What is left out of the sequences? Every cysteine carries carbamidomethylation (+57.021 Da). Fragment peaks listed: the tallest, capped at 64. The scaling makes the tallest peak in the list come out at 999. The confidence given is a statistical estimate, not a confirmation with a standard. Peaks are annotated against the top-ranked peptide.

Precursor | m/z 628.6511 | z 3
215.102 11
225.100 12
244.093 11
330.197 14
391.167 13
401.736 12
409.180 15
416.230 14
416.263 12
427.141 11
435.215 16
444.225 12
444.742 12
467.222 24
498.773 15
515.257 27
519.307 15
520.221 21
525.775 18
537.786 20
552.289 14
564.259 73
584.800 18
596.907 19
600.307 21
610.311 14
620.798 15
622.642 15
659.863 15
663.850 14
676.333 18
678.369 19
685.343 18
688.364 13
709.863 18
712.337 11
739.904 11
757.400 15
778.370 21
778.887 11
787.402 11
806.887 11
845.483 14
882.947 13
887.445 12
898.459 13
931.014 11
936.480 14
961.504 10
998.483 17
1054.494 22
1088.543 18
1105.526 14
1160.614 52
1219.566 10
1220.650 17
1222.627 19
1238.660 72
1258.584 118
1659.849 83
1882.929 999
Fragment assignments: 225.100 b2, 444.225 y4, 467.222 b4, 515.257 y5, 525.775 b9^2+, 552.289 b10-H2O^2+, 622.642 parent-H2O^3+, 676.333 b12-H2O^2+, 685.343 b12^2+, 778.370 b14^2+, 806.887 b15^2+, 1054.494 y10, 1222.627 b11, 1659.849 y15
ID: SHIEIIHGYATFADGPR (strong)
PTMs: none
Formula: C85H126N24O25
Monoisotopic mass: 1882.9326 Da
Mass error: -0.6 ppm
Intensity explained: 14%
Bonds covered: 9 of 16
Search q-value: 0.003
Protein: Glutathione reductase, mitochondrial (Gsr, P47791)
Location: 143-159
Taxon: Mus musculus

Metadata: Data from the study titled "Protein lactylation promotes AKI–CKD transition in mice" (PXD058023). Sample source (organism): Mus musculus. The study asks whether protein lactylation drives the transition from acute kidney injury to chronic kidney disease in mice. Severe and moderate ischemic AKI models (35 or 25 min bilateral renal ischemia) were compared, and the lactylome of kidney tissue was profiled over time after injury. Sample conditions: material: kidney. Digestion: trypsin. Data were collected on timsTOF Pro. Fragment peaks have been charge-reduced to 1+ wherever their charge could be determined.